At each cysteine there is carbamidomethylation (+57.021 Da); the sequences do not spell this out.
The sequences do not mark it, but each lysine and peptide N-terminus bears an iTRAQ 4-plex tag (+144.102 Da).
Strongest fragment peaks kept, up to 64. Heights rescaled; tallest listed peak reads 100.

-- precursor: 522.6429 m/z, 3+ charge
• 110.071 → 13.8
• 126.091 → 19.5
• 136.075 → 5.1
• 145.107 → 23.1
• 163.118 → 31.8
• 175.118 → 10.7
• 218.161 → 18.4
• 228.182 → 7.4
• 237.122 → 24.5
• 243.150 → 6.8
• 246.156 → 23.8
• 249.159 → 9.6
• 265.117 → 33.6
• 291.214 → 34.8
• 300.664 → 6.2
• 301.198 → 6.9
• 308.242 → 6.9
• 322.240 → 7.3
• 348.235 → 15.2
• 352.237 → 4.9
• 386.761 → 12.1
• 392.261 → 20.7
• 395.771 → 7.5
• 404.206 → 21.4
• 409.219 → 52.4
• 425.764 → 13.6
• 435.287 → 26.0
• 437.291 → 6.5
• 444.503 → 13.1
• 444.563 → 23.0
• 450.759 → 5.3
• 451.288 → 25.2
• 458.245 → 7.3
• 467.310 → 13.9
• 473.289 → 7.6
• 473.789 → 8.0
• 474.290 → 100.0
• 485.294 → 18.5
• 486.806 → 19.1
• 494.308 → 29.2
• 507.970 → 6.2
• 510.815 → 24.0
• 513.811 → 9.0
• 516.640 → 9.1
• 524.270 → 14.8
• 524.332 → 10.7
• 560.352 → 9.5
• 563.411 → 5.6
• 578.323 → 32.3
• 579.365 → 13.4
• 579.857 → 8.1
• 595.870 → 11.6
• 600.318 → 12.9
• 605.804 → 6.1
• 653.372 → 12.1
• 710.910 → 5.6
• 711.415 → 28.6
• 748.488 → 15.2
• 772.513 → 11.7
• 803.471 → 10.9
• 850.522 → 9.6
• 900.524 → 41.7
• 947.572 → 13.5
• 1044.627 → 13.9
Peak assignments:
291.21 y1
392.26 y2
578.32 y4
850.52 y5
425.76 y5++
947.57 y6
474.29 y6++
1044.63 y7
246.16 b1
409.22 b2
513.81 y7-H2O++
218.16 a1
494.31 a3
516.64 precursor-H2O+++
467.31 PPK internal
524.33 PPKG internal
653.37 PPKGE internal
136.08 imm. Y
Proposed peptide: TYIPPKGETK [0.99]
Error: -7.7 ppm; Explained intensity: 39%; Bond coverage: 8 of 9

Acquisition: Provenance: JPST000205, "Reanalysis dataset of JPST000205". The sample analysed here came from Homo sapiens. Sample conditions: strain: HCT116; material: cells; health: colorectal cancer; itraq mix: metastatic clone (116, 117) vs non-metastatic parent clone (114, 115). The digest was prepared with trypsin. The instrument was LTQ Orbitrap Velos.